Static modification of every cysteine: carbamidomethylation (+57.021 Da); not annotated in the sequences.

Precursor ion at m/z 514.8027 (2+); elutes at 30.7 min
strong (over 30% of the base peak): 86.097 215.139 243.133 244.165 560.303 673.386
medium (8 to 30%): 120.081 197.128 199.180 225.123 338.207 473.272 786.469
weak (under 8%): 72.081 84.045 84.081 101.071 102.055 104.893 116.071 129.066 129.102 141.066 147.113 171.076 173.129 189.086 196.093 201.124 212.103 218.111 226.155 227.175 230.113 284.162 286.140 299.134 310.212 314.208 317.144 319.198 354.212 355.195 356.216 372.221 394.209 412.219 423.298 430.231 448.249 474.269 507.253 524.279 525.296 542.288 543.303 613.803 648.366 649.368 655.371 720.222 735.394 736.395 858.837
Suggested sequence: ELILSTQPK
Est. probability: 0.99
Competing matches: nothing close
Molecular formula: C46H81N11O15
Calculated monoisotopic mass: 1027.5914 Da
Matched intensity: 85%
Cleavages seen: 7 of 8
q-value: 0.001
From protein: cathepsin X (ctsZ, Q54R55)
Location: 44-52
Taxon: Dictyostelium discoideum
Peak identities:
immonium E-H2O: 84.045
immonium K-NH3: 84.081
immonium L/I: 86.097
immonium Q: 101.071
a(1): 102.055
y(1)-H2O: 129.102
y(1): 147.113
int ST-H2O: 171.076
int LS-CO: 173.129
int ST: 189.086
int LI-CO: 199.180
int LS: 201.124
int TQ-H2O: 212.103
a(2): 215.139
b(2)-H2O: 225.123
y(2)-H2O: 226.155
int LI: 227.175
int TQ: 230.113
b(2): 243.133
y(2): 244.165
int STQ-H2O: 299.134
int ILS: 314.208
int STQ: 317.144
b(3)-H2O: 338.207
y(3)-H2O: 354.212
y(3)-NH3: 355.195
b(3): 356.216
y(3): 372.221
int LSTQ: 430.231
y(4): 473.272
y(5)-H2O: 542.288
y(5): 560.303
y(6)-H2O: 655.371
y(6): 673.386
y(7): 786.469

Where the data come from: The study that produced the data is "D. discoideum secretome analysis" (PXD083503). Source organism: Dictyostelium discoideum. The study asks which proteins starved Dictyostelium discoideum amoebae secrete, to list candidate bacteriolytic effectors acting against Pseudomonas aeruginosa. Secreted proteins from a cell-free supernatant of starved cells were identified by LC-MS/MS in a single run. Recorded for this sample: material: culture supernatant (secretome); treatment: starvation; time: 6 h; medium: phosphate buffer-sorbitol with 100 µM CaCl2. Protease for the digest: trypsin. Spectra were acquired on Q Exactive.